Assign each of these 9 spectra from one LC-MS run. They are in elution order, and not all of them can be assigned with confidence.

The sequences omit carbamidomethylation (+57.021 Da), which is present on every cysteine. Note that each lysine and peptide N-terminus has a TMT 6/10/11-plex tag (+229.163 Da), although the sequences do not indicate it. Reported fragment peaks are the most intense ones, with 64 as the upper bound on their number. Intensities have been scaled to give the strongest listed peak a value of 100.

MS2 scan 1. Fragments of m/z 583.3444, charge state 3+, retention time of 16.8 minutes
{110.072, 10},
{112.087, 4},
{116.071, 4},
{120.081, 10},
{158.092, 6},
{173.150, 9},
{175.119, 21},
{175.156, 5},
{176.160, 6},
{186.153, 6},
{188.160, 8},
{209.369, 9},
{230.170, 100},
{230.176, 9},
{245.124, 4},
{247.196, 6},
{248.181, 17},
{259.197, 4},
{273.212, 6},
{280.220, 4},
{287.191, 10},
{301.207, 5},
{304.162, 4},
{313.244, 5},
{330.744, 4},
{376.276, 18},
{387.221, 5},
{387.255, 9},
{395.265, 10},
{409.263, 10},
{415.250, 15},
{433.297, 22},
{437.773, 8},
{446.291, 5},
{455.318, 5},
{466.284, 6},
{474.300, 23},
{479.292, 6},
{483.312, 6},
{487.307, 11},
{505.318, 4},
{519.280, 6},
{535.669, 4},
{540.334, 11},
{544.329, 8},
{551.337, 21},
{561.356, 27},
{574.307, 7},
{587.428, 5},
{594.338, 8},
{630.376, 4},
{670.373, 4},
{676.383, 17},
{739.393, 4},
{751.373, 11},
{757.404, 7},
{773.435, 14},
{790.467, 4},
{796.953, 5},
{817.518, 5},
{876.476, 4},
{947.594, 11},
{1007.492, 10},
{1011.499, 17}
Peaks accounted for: 376.28 = y1 +K; 433.30 = y2 +G; 561.36 = y3 +Q; 676.38 = y4 +N[Deamidated]; 773.44 = y5 +P; 387.22 = y5^2; 587.43 = b1 +K; 817.52 = b3 +TE; 409.26 = b3^2; 437.77 = b4^2 +G; 594.34 = b7^2 +TPN[Deamidated]; 544.33 = y3-NH3; 479.29 = b5-H2O^2; 230.17 = cleaved tag
Match: KTEGTPN[Deamidated]QGK
Match probability: 99%
Protein: Ribosome-binding protein 1 (RRBP1, Q9P2E9)

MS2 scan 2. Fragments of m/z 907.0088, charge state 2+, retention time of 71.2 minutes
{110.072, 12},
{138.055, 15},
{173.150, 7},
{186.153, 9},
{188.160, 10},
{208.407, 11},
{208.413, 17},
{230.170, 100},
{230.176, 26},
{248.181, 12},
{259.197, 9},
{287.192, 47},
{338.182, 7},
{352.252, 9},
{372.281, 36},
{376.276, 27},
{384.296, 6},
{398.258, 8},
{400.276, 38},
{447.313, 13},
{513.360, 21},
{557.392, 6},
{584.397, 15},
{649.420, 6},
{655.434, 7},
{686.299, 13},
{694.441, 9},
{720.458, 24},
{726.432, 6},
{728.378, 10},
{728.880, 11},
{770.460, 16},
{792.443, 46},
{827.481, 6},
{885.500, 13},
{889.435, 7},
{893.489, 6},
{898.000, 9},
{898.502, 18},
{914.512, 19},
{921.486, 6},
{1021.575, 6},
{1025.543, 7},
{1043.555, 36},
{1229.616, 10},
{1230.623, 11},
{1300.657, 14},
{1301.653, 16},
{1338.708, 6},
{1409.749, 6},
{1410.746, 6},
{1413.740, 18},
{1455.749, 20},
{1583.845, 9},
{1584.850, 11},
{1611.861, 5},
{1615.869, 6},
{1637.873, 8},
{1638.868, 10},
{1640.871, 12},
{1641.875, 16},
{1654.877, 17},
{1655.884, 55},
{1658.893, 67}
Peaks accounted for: none
Match: unassigned

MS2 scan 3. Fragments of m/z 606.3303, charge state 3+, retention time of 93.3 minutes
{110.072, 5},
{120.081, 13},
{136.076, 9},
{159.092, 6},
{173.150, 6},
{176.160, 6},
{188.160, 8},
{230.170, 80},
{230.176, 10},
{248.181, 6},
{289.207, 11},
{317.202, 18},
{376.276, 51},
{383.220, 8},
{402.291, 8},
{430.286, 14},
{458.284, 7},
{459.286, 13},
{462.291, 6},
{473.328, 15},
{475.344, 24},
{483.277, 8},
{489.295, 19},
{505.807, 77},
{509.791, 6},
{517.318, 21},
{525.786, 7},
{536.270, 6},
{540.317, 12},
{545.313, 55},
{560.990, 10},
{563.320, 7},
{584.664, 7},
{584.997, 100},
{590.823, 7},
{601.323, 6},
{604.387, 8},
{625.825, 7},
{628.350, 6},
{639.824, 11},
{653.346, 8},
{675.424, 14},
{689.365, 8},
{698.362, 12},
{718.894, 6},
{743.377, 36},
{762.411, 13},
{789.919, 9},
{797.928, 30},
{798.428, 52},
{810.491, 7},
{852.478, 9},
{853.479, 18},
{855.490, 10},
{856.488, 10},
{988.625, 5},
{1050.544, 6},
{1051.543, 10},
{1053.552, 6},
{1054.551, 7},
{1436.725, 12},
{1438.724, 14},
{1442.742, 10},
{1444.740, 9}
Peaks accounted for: none
Match: unidentified

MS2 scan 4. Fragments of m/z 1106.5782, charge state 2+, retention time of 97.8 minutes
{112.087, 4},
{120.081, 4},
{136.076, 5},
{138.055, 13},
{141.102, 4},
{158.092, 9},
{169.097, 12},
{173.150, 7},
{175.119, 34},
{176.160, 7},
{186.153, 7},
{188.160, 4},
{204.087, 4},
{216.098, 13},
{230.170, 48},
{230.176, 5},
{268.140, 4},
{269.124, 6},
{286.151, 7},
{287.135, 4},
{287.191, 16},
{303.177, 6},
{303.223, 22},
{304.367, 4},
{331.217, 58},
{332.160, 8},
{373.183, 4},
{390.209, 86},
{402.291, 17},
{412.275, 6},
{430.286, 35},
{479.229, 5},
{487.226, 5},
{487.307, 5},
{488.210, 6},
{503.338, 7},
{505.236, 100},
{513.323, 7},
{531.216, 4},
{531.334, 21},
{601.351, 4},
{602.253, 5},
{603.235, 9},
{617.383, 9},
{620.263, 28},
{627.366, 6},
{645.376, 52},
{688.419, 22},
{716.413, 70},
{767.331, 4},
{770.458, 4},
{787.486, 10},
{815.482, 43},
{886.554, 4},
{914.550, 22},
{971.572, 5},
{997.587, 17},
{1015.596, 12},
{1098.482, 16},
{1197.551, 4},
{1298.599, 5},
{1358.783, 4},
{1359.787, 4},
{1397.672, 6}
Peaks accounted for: 175.12 = y1 +R; 303.18 = y2 +Q; 390.21 = y3 +S; 505.24 = y4 +D; 620.26 = y5 +N[Deamidated]; 767.33 = y6 +F; 1098.48 = y9 +PAY; 1197.55 = y10 +V; 1298.60 = y11 +T; 1397.67 = y12 +V; 331.22 = b1 +T; 430.29 = b2 +V; 531.33 = b3 +T; 645.38 = b4 +N; 716.41 = b5 +A; 815.48 = b6 +V; 914.55 = b7 +V; 1015.60 = b8 +T; 158.09 = y1-NH3; 286.15 = y2-NH3; 373.18 = y3-NH3; 487.23 = y4-H2O; 488.21 = y4-NH3; 602.25 = y5-H2O; 603.24 = y5-NH3; 412.28 = b2-H2O; 513.32 = b3-H2O; 627.37 = b4-H2O; 997.59 = b8-H2O; 303.22 = a1; 402.29 = a2; 503.34 = a3; 617.38 = a4; 688.42 = a5; 787.49 = a6; 886.55 = a7; 141.10 = internal-PA-CO; 169.10 = internal-PA; 216.10 = internal-TN; 269.12 = internal-TNA-H2O; 287.14 = internal-TNA; 332.16 = internal-PAY; 479.23 = internal-PAYF; 112.09 = imm(R-NH3); 120.08 = imm(F); 136.08 = imm(Y); 230.17 = cleaved tag
Match: TVTNAVVTVPAYFN[Deamidated]DSQR
Match probability: 99%
Protein: Heat shock cognate 71 kDa protein (HSPA8, P11142)

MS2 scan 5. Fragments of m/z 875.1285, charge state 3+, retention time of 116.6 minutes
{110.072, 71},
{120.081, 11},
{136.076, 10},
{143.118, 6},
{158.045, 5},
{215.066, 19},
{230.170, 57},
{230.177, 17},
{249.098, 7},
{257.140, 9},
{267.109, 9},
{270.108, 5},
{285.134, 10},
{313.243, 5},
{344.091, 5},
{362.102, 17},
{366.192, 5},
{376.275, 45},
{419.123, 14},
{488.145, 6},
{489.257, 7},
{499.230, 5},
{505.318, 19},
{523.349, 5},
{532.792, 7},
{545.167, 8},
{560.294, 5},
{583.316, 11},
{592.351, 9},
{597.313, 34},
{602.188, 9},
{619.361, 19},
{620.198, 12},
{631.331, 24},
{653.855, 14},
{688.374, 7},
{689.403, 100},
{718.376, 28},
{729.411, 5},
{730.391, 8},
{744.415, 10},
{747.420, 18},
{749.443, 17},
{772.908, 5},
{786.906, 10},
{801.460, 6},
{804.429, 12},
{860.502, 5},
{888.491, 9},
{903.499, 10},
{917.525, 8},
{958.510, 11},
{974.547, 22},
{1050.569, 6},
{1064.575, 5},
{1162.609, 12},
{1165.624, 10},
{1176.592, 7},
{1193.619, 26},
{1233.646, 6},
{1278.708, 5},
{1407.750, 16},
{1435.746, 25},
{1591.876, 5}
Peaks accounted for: 376.28 = y1 +K; 505.32 = y2 +E; 592.35 = y3 +S; 689.40 = y4 +P; 804.43 = y5 +D; 903.50 = y6 +V; 1050.57 = y7 +F; 1064.58 = b7; 532.79 = b7^2; 1193.62 = b8 +E; 597.31 = b8^2; 653.86 = b9^2 +I; 1435.75 = b10 +E; 718.38 = b10^2; 786.91 = b11^2 +H; 1176.59 = b8-NH3; 1165.62 = a8; 1407.75 = a10; 249.10 = internal-EH-H2O; 257.14 = internal-HF-CO; 267.11 = internal-EH; 285.13 = internal-HF; 499.23 = internal-HFVD; 110.07 = imm(H); 120.08 = imm(F); 230.17 = cleaved tag
Match: VREFTMAEIEHFVDPSEK selected as M+1
Match probability: 99%
Protein: Glycine--tRNA ligase (GARS1, P41250)

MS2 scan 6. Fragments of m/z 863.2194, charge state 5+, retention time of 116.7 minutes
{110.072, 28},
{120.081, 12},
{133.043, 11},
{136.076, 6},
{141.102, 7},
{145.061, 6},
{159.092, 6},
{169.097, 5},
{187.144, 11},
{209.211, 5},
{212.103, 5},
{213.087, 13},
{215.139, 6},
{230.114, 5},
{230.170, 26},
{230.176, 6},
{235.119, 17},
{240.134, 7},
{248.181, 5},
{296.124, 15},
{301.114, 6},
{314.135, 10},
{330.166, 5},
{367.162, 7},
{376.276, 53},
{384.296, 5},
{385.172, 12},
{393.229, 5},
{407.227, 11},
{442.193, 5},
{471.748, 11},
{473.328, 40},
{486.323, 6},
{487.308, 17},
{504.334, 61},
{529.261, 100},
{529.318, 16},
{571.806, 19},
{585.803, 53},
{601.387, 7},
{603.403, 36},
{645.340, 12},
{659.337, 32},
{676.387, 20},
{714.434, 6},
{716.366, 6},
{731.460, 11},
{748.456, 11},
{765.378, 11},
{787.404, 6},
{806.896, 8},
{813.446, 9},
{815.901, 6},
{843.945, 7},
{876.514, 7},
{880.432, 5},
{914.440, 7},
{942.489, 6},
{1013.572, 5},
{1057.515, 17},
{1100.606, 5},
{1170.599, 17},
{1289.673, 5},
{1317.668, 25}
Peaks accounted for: 376.28 = y1 +K; 504.33 = y2 +Q; 603.40 = y3 +V; 731.46 = y4 +Q; 529.32 = b3 +AVE; 676.39 = b4 +F; 813.45 = b5 +H; 407.23 = b5^2; 942.49 = b6 +E; 471.75 = b6^2; 1057.52 = b7 +D; 529.26 = b7^2; 1170.60 = b8 +L; 585.80 = b8^2; 1317.67 = b9 +F; 659.34 = b9^2; 765.38 = b11^2 +PD; 815.90 = b12^2 +T; 486.32 = y2-H2O; 487.31 = y2-NH3; 714.43 = y4-NH3; 806.90 = b12-H2O^2; 1289.67 = a9; 141.10 = internal-PA-CO; 169.10 = internal-PA; 212.10 = internal-TAG-H2O; 213.09 = internal-PD; 230.11 = internal-TAG; 235.12 = internal-PH; 296.12 = internal-PDT-H2O; 314.14 = internal-PDT; 385.17 = internal-PDTA; 442.19 = internal-PDTAG; 110.07 = imm(H); 120.08 = imm(F); 133.04 = imm(C(cam)); 159.09 = imm(W); 230.17 = cleaved tag
Match: AVEFHEDLFPDTAGCVPATDPHSWWAGDNQQVQK selected as M+1
Match probability: 90%
Protein: Coronin-7 (CORO7, P57737)

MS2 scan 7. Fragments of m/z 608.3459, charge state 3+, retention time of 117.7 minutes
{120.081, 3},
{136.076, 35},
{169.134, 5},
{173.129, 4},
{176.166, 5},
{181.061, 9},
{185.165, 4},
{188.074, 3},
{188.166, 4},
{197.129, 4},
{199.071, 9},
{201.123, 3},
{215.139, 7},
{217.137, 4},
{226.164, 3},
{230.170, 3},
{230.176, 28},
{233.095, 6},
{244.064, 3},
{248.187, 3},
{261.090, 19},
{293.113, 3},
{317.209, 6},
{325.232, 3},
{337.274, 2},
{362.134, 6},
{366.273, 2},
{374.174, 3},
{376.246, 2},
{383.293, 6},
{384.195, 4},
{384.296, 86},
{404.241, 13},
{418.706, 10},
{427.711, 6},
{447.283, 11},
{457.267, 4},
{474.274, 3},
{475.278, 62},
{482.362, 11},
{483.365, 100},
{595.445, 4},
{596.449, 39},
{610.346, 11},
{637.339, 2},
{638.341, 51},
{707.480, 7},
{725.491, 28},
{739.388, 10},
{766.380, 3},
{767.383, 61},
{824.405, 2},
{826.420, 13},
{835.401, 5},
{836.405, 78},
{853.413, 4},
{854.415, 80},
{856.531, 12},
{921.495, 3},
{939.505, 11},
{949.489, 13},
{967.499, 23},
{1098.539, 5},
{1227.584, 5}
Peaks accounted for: none
Match: none found

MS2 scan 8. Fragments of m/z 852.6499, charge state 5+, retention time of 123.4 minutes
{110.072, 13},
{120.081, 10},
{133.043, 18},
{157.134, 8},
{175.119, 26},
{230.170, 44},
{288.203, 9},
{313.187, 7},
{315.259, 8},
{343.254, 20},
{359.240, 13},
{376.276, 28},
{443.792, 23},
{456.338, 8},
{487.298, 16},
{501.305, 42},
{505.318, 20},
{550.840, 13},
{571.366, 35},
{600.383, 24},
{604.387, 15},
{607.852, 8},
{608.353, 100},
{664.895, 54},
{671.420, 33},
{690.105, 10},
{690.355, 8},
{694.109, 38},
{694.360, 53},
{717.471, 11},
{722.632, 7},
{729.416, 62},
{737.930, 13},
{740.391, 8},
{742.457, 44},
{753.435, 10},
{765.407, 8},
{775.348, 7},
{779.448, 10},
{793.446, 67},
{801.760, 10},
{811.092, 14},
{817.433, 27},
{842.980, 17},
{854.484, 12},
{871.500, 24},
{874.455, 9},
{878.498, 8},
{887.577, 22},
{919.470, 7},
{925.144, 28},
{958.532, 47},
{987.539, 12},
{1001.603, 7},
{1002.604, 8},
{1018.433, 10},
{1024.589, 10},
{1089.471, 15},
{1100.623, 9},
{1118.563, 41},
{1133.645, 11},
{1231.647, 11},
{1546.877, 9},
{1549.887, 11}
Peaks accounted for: 175.12 = y1 +R; 288.20 = y2 +I; 359.24 = y3 +A; 487.30 = y4 +Q; 600.38 = y5 +L; 671.42 = y6 +A; 742.46 = y7 +A; 871.50 = y8 +E; 958.53 = y9 +S; 1118.56 = y10 +C; 1231.65 = y11 +L; 443.79 = b4^2; 1001.60 = b5 +D; 501.31 = b5^2; 550.84 = b6^2 +V; 608.35 = b7^2 +D; 664.90 = b8^2 +L; 729.42 = b9^2 +E; 793.45 = b10^2 +Q; 842.98 = b11^2 +V; 878.50 = b12^2 +A; 765.41 = b17^3; 811.09 = b18^3 +H; 925.14 = b22^3; 313.19 = internal-ALQ; 110.07 = imm(H); 133.04 = imm(C(cam)); 230.17 = cleaved tag; 1002.60 = b5 isotope
Match: KLADDVDLEQVANETHGHVGADLAALCSEAALQAIR
Match probability: 98%
Protein: Transitional endoplasmic reticulum ATPase (VCP, P55072)

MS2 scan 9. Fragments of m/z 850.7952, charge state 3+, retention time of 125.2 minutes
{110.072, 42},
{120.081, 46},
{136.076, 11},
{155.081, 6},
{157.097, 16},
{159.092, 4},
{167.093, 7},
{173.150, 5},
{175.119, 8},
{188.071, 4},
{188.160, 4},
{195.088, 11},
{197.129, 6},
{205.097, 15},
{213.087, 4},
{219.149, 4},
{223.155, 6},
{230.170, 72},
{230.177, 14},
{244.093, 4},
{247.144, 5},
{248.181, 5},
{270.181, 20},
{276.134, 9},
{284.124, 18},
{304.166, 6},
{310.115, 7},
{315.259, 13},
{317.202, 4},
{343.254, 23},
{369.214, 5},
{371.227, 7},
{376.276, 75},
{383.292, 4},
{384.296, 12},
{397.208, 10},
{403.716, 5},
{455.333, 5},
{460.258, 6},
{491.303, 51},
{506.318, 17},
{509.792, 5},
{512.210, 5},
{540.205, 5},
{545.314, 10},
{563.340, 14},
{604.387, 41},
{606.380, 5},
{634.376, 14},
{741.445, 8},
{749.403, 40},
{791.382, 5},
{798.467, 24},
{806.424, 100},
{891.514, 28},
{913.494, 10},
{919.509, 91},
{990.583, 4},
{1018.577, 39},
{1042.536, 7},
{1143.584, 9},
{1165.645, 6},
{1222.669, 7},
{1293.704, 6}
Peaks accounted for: 376.28 = y1 +K; 491.30 = y2 +D; 604.39 = y3 +I; 741.45 = y4 +H; 371.23 = y4^2; 798.47 = y5 +G; 913.49 = y6 +D; 1042.54 = y7 +E; 1143.58 = y8 +T; 343.25 = b1 +L; 506.32 = b2 +Y; 563.34 = b3 +G; 634.38 = b4 +A; 749.40 = b5 +D; 806.42 = b6 +G; 919.51 = b7 +L; 1018.58 = b8 +V; 1165.65 = b9 +F; 1222.67 = b10 +G; 1293.70 = b11 +A; 315.26 = a1; 606.38 = a4; 891.51 = a7; 990.58 = a8; 167.09 = internal-GH-CO; 195.09 = internal-GH; 205.10 = internal-FG; 219.15 = internal-VF-CO; 244.09 = internal-GAD; 247.14 = internal-VF; 270.18 = internal-GLV; 276.13 = internal-FGA; 304.17 = internal-VFG; 310.12 = internal-DGH; 110.07 = imm(H); 120.08 = imm(F); 136.08 = imm(Y); 230.17 = cleaved tag
Match: LYGADGLVFGALTEDGHIDK selected as M+1
Match probability: 90%

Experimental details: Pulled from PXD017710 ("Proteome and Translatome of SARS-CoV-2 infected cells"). Sample: Homo sapiens. Sample conditions: run type: fraction series; material: cells; fraction: 4. Protease used: trypsin. Recorded with HCD fragmentation (instrument: Q Exactive HF).